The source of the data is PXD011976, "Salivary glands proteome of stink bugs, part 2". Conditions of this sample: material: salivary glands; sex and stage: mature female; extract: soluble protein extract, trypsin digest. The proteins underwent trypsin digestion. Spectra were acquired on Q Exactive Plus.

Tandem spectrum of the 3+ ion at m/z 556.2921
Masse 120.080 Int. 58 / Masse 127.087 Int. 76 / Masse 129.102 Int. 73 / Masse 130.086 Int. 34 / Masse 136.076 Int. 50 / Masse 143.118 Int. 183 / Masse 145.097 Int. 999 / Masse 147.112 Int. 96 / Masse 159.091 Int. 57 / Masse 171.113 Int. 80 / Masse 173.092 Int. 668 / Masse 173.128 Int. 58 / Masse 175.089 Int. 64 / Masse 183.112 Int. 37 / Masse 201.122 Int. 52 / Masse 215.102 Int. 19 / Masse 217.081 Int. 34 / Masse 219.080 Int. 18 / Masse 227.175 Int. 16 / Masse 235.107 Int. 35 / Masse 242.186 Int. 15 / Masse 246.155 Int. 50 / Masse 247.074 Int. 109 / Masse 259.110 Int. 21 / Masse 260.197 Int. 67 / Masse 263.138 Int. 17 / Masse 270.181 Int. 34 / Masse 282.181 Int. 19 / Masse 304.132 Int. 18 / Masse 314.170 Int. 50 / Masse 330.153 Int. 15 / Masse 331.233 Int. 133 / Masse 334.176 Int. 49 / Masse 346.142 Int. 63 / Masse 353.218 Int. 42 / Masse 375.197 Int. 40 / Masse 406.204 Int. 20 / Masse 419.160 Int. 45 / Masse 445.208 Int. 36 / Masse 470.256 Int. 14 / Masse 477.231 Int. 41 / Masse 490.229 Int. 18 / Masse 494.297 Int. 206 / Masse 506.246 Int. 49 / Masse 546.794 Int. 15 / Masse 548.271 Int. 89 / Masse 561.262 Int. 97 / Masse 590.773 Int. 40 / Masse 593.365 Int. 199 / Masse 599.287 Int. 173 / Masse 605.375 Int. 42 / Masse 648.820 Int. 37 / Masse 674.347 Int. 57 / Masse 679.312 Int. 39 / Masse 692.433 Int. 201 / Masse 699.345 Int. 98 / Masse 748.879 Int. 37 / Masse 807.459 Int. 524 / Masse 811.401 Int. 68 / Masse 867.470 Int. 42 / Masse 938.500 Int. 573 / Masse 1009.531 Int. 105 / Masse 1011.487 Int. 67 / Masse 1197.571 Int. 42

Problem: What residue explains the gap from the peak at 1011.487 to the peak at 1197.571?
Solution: Here the gap is 186.084, a match for tryptophan (W) with its residue mass of 186.079.

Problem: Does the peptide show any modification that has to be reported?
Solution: No modifications to list.

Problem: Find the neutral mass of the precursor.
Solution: (m/z − 1.00728) × 3 = 1665.854 Da.

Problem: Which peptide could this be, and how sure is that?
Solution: GLVTVWAEHIADEAR, 0.99

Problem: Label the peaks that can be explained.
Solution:
143.118	a2
159.091	immonium W
171.113	b2
242.186	a3
246.155	y2
270.181	b3
353.218	b4-H2O
375.197	y3
406.204	y7^2
490.229	y4
506.246	y9^2
561.262	y5
590.773	y10-NH3^2
599.287	y10^2
648.820	y11^2
674.347	y6
699.345	y12^2
748.879	y13^2
811.401	y7
1011.487	y9
1197.571	y10

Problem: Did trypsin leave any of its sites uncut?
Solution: It has none.